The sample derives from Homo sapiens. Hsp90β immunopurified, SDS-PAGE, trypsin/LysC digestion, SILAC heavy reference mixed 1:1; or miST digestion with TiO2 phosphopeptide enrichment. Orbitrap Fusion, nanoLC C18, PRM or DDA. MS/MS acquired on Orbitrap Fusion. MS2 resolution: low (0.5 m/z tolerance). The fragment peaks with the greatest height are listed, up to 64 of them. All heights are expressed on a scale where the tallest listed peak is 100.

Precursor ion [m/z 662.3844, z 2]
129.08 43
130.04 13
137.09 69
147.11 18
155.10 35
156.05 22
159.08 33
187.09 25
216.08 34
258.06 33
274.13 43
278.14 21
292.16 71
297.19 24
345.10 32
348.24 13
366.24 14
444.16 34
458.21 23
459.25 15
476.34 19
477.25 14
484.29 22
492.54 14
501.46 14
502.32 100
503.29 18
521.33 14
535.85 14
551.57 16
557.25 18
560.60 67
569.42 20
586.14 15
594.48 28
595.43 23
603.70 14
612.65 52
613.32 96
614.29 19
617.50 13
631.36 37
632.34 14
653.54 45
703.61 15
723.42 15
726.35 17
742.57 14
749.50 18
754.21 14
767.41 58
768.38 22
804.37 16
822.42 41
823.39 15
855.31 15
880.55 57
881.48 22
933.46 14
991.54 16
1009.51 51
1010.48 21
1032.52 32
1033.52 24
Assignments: 502.32 is y4; 292.16 is y2; 137.09 is y1-H2O; 767.41 is y6; 880.55 is y7; 1009.51 is y8; 653.54 is prec-H2O^2+; 274.13 is y2-H2O; 822.42 is b7; 631.36 is y5; 155.10 is y1; 444.16 is b4; 159.08 is a2; 1032.52 is b9; 187.09 is b2; 1033.52 is b9 iso1; 297.19 is b3-H2O; 768.38 is y6 iso1; 484.29 is y4-H2O; 881.48 is y7 iso1; 1010.48 is y8 iso1; 569.42 is y9^2+; 557.25 is b5; 503.29 is y4 iso1; 804.37 is b7-H2O; 991.54 is y8-H2O; 823.39 is b7 iso1; 632.34 is y5 iso1
ID: VSQELK[Label:13C(6)15N(2)]EPLHK[Label:13C(6)15N(2)]
Match probability: 0.99
PTMs: a heavy SILAC label on K6 and a heavy SILAC label on K11 | Elemental formula: C46[13C]12H98N12[15N]4O18 | Error: +1.0 ppm | Source protein: Bcl-2-like protein 13 (BCL2L13, Q9BXK5) | Protein positions: 111-121 | Species: Homo sapiens | Stretches of unproven order: V1-S2, P8-L9